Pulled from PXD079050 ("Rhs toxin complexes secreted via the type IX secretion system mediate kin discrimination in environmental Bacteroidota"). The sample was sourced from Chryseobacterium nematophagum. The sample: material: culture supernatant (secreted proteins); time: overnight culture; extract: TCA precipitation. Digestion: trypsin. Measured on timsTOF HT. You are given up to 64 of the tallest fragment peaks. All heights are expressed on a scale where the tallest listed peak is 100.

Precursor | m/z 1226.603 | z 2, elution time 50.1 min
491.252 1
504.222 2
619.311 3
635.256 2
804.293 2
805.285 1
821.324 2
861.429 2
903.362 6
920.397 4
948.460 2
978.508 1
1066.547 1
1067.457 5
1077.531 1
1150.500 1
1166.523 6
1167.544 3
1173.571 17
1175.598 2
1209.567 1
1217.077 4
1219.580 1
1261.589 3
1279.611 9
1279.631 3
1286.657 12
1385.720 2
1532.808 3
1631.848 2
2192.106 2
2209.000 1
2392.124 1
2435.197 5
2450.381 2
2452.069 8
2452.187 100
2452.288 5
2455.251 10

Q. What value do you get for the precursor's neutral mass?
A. The m/z less the proton mass (1.00728), all multiplied by 2, is 2451.191 Da.

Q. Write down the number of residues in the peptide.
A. Its length is 21 residues.

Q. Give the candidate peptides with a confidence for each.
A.
  FNNQMGEVFVLPQSELQENTK 0.99

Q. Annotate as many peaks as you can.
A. 491.25 (y4), 619.31 (y5), 861.43 (y7), 948.46 (y8), 1173.57 (y10), 1286.66 (y11), 1385.72 (y12), 1532.81 (y13), 1631.85 (y14), 504.22 (b4), 635.26 (b5), 821.32 (b7), 920.40 (b8), 1067.46 (b9), 1166.52 (b10), 1279.61 (b11), 804.29 (b7-17), 903.36 (b8-17), 1261.59 (b11-18), 2452.19 (precursor)

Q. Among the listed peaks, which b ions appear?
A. b4, b5, b7, b8, b9, b10 and b11.

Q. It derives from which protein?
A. Tryptophan--tRNA ligase (trpS, A0A3M7TCQ5), residues 163 to 183.